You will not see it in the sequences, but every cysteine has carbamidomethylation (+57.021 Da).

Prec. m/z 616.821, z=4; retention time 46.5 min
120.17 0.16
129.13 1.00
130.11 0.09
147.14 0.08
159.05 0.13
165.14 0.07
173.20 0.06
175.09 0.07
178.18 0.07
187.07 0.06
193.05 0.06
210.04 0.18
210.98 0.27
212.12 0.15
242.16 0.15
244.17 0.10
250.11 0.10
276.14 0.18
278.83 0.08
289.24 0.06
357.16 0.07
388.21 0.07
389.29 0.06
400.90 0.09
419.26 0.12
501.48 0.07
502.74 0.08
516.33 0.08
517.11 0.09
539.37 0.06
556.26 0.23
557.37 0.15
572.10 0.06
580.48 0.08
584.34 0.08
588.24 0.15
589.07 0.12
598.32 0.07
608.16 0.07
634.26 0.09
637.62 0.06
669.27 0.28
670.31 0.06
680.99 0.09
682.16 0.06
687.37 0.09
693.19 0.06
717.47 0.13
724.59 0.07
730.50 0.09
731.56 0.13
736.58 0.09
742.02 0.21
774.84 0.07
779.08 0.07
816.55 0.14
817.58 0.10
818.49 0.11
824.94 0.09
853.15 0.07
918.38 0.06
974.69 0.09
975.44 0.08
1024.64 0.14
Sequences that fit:
* LKFQGWDKTSLENTFIHNTGK, 0.99
Modified residues: none; Chemical formula: C112H170N30O33; Calculated mass: 2463.2547 Da; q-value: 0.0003; From protein: Receptor-type tyrosine-protein phosphatase zeta (PTPRZ1, P23471); Protein's organism: Homo sapiens
Peak annotations: {"147.14": "y1", "419.26": "y4", "210.04": "y4^2", "556.26": "y5", "669.27": "y6", "816.55": "y7", "516.33": "y9^2", "680.99": "y12^2", "731.56": "y13^2", "853.15": "y15^2", "974.69": "y17^2", "742.02": "y19^3", "242.16": "b2", "717.47": "b12^2", "824.94": "b14^2", "129.13": "y1-18", "187.07": "y2-17", "120.17": "imm F", "159.05": "imm W", "670.31": "y6+i"}

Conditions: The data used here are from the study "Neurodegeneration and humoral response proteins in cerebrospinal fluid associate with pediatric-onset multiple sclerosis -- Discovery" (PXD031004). Sample origin: Homo sapiens. Sample details: material: cerebrospinal fluid; time: first demyelinating attack. Cleavage enzyme: trypsin. Mass spectrometer: Orbitrap Fusion. Fragment masses are of low resolution, good to about 0.5 m/z.